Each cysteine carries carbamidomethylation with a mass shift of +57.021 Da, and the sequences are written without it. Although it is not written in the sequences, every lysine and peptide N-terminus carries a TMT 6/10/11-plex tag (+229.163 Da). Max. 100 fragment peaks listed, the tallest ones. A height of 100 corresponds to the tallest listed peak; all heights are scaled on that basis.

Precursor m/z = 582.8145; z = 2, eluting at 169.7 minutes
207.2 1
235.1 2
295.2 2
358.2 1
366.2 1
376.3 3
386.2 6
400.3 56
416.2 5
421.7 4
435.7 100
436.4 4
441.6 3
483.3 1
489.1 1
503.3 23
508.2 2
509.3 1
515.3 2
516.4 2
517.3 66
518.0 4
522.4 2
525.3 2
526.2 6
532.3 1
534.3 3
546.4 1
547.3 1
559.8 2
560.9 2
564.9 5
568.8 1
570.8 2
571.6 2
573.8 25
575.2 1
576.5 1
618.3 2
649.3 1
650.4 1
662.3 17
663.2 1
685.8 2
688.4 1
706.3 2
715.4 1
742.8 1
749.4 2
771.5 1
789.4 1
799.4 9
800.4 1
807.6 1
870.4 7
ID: ADVFHAYL (almost certain)
Formula: C53[13C]4H82N11[15N]O14; Error: -2.9 ppm; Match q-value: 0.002; From protein: Cullin-associated NEDD8-dissociated protein 1 (Cand1, P97536); Protein positions: 392-399; Measured neutral mass: 1163.614 Da; Order not fixed by the main ion series: A1-D2
Assigned peaks:
y2 295.2
b5^2+ 400.3
b2 416.2
b6^2+ 435.7
y4 503.3
b3 515.3
b7^2+ 517.3
prec-H2O^2+ 573.8
b4 662.3
b4 isotope 663.2
y6 749.4
b5 799.4
b5 isotope 800.4
b6 870.4

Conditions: Sample organism: Rattus norvegicus. Recorded for this sample: strain: Han Wistar (RjHan:WI); time: 12 weeks on diet; diet: CDAA and CSAA animals mixed in one TMT plex. The sample was digested using trypsin. Fragmentation was carried out by CID, with Orbitrap Fusion Lumos as the instrument. Expect fragment mass errors of up to 0.5 m/z.